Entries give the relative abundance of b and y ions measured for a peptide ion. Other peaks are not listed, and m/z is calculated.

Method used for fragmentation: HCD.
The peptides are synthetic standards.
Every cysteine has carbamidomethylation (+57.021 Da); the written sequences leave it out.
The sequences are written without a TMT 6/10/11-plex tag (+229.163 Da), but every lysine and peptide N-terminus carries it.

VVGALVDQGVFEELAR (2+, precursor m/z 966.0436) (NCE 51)
175.119 669 y1
246.156 120 y2
329.239 999 b1
359.240 150 y3
428.307 360 b2
485.328 639 b3
488.283 120 y4
556.366 729 b4
617.325 30 y5
669.450 480 b5
764.394 20 y6
768.518 80 b6
883.545 140 b7
920.484 20 y8
1011.604 20 b8
1048.542 40 y9
1068.625 20 b9

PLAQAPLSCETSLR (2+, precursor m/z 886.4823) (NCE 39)
175.119 799 y1
288.203 120 y2
327.223 70 b1
375.235 100 y3
440.307 879 b2
476.283 400 y4
511.344 839 b3
605.325 90 y5
639.403 999 b4
710.440 959 b5
765.356 50 y6
852.388 90 y7
920.577 130 b7
965.472 60 y8
1007.609 50 b8
1062.525 529 y9
1133.562 270 y10
1261.620 170 y11
1296.682 50 b10
1332.658 200 y12
1445.742 80 y13
1597.846 60 b13

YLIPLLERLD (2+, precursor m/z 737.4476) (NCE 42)
247.129 40 y2
393.234 999 b1
403.230 200 y3
506.318 999 b2
614.387 200 b8 2+
619.402 929 b3
645.357 40 y5
670.929 50 b9 2+
716.454 80 b4
829.539 300 b5
855.493 450 y7
942.623 50 b6
968.578 200 y8
1071.665 50 b7
1081.662 150 y9

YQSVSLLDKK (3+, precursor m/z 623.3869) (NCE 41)
367.270 999 y2 2+
376.276 370 y1
393.234 509 b1
424.784 80 y3 2+
481.326 110 y4 2+
521.292 390 b2
537.868 100 y5 2+
581.384 200 y6 2+
608.324 420 b3
630.918 90 y7 2+
674.434 210 y8 2+
707.393 290 b4
733.534 260 y2
738.464 220 y9 2+
746.942 50 b9 2+
794.425 350 b5
907.509 180 b6
961.645 180 y4
1020.593 110 b7
1074.729 70 y5
1135.620 410 b8
1161.761 170 y6
1347.861 100 y8

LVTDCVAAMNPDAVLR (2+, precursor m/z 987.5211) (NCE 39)
175.119 360 y1
288.203 70 y2
343.254 789 b1
387.271 50 y3
442.323 390 b2
458.309 999 y4
543.370 110 b3
573.336 20 y5
658.397 440 b4
670.388 170 y6
784.431 60 y7
818.428 220 b5
915.472 70 y8
917.496 160 b6
986.509 90 y9
988.534 240 b7
1057.546 160 y10
1059.571 190 b8
1156.614 70 y11
1190.611 90 b9
1304.654 90 b10
1316.645 290 y12
1431.672 80 y13
1516.734 20 b12
1532.720 130 y14
1631.788 90 y15

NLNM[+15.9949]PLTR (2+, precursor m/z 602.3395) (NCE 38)
175.119 999 y1
276.167 120 y2
344.213 579 b1
389.251 20 y3
457.297 330 b2
486.303 330 y4
571.340 729 b3
718.376 180 b4
747.382 20 y6
860.466 20 y7
928.512 10 b6
1029.560 10 b7

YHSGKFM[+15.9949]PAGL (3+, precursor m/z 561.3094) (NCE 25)
132.102 11 y1
189.123 23 y2
357.213 477 y4
504.249 34 y5
516.306 91 b5 2+
530.292 68 b2
576.818 45 y9 2+
589.840 148 b6 2+
663.357 999 b7 2+
747.402 34 b9 2+
775.913 57 b10 2+

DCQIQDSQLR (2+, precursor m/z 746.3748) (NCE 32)
175.119 27 y1
288.203 3 y2
345.197 20 b1
416.262 2 y3
503.294 78 y4
505.228 6 b2
618.321 4 y5
633.286 16 b3
746.370 999 b4
859.463 5 y7
874.429 9 b5
987.522 3 y8
989.456 40 b6
1076.488 4 b7
1147.552 11 y9
1204.547 6 b8
1317.631 5 b9

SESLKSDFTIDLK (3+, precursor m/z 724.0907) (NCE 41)
317.202 160 b1
376.276 470 y1
446.245 280 b2
489.360 919 y2
502.313 100 b5 2+
533.277 290 b3
545.829 40 b6 2+
603.343 999 b7 2+
604.387 310 y3
646.361 170 b4
676.877 130 b8 2+
717.471 130 y4
727.401 170 b9 2+
762.956 20 y9 2+
783.943 40 b10 2+
818.518 120 y5
819.498 60 y10 2+
841.456 380 b11 2+
863.014 40 y11 2+
897.998 20 b12 2+
927.535 30 y12 2+
965.587 180 y6
1003.619 30 b5
1080.614 40 y7
1090.651 10 b6
1167.646 110 y8
1205.678 80 b7
1352.746 20 b8
1453.794 30 b9
1681.905 10 b11

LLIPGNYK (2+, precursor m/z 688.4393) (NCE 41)
343.254 829 b1
376.276 200 y1
456.338 999 b2
539.339 110 y2
569.422 310 b3
653.382 70 y3
710.403 110 y4
807.456 799 y5
837.540 10 b6
920.540 70 y6
1033.624 30 y7